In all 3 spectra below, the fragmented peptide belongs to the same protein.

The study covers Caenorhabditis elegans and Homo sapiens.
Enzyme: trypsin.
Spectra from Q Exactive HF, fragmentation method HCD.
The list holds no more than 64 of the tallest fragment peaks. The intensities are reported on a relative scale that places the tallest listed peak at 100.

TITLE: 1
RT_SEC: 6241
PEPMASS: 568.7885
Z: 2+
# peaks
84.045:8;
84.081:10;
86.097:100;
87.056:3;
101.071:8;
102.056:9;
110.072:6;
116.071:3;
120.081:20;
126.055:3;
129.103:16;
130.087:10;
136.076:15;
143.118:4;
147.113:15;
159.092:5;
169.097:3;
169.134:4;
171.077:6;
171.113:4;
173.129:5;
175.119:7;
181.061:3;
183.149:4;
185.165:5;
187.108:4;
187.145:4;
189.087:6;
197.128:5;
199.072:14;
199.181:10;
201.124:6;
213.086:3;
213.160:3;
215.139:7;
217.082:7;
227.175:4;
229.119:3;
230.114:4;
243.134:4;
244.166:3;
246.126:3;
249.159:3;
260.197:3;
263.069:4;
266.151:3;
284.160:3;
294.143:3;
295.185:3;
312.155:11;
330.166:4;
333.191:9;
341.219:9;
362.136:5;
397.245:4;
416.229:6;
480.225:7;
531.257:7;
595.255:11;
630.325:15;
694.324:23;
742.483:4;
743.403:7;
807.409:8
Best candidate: ESLIVDM[Oxidation]WK
Est. probability: 0.99
Assignments: 86.097 = Imm-L/I, 694.324 = y5, 129.103 = y1-H2O, 147.113 = y1, 630.325 = y5-CH4SO, 199.072 = b2-H2O, 595.255 = y4, 312.155 = b3-H2O, 84.081 = Imm-K-NH3, 199.181 = int. LI-CO, 130.087 = y1-NH3, 102.056 = a1, 333.191 = y2, 807.409 = y6, 84.045 = Imm-E-H2O, 217.082 = b2, 531.257 = y4-CH4SO, 480.225 = y3, 201.124 = int. SL, 189.087 = a2, 416.229 = y3-CH4SO, 173.129 = int. SL-CO, 362.136 = int. VDM[Oxidation], 185.165 = int. IV-CO, 159.092 = Imm-W, 227.175 = int. LI, 263.069 = int. DM[Oxidation], 330.166 = b3, 213.160 = int. IV

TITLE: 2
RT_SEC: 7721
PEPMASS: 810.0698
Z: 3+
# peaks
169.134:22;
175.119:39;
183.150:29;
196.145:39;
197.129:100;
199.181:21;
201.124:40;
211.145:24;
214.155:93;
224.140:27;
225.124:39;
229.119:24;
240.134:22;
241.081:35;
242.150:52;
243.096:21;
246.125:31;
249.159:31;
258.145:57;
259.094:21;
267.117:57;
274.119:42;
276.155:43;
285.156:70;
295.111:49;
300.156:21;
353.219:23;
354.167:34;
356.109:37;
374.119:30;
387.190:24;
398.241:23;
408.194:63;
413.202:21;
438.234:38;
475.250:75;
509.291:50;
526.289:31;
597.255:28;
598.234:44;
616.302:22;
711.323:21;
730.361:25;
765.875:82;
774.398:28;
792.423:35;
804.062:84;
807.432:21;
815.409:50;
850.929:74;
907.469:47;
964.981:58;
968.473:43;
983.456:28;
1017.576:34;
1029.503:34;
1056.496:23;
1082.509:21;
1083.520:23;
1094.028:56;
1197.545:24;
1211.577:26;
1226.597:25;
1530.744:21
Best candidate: QLEEDLAVAVEARDDALDAQEK
Est. probability: 0.99
Assignments: 214.155 = a2, 804.062 = precursor-H2O³⁺, 765.875 = y14²⁺, 475.250 = y4, 850.929 = y16²⁺, 964.981 = y18²⁺, 258.145 = y2-H2O, 1094.028 = y20²⁺, 242.150 = b2, 815.409 = y15²⁺, 907.469 = y17²⁺, 598.234 = b5-NH3, 968.473 = b18-H2O²⁺, 276.155 = y2, 201.124 = int. DL-CO, 225.124 = b2-NH3, 356.109 = int. EED-H2O, 241.081 = int. EE-H2O, 354.167 = b3-NH3, 1029.503 = y19²⁺, 374.119 = int. EED, 774.398 = y7, 597.255 = b5-H2O, 224.140 = b2-H2O, 730.361 = y13²⁺, 387.190 = y3-NH3, 229.119 = int. DL, 616.302 = y11²⁺, 300.156 = int. DLA, 1530.744 = y14, 259.094 = int. EE, 711.323 = b6-NH3

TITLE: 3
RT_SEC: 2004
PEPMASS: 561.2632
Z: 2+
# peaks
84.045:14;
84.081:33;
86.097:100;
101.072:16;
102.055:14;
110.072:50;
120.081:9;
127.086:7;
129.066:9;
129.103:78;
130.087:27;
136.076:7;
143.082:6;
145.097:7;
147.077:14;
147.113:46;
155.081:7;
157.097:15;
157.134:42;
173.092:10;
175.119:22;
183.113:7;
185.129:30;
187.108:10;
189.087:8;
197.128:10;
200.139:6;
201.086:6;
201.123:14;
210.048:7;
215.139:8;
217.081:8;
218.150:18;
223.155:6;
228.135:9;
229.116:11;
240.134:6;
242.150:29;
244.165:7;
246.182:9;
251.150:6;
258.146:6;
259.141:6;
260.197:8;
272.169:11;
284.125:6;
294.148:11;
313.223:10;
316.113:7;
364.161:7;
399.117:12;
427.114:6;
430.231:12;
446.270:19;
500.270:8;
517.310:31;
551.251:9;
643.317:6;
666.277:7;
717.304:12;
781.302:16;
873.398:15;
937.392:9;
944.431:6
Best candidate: LAGVDDGAEM[Oxidation]K
Est. probability: 0.99
Assignments: 86.097 = Imm-L/I, 129.103 = y1-H2O, 147.113 = y1, 157.134 = a2, 84.081 = Imm-K-NH3, 185.129 = b2, 242.150 = b3, 130.087 = y1-NH3, 781.302 = y7, 873.398 = y9-CH4SO, 102.055 = Imm-E, 84.045 = Imm-E-H2O, 430.231 = y4-CH4SO, 717.304 = y7-CH4SO, 294.148 = y2, 228.135 = int. AGV, 937.392 = y9, 551.251 = y5, 666.277 = y6, 944.431 = y10-CH4SO

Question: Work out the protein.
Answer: Non-muscle myosin heavy chain II (nmy-2, Q22869, Caenorhabditis elegans).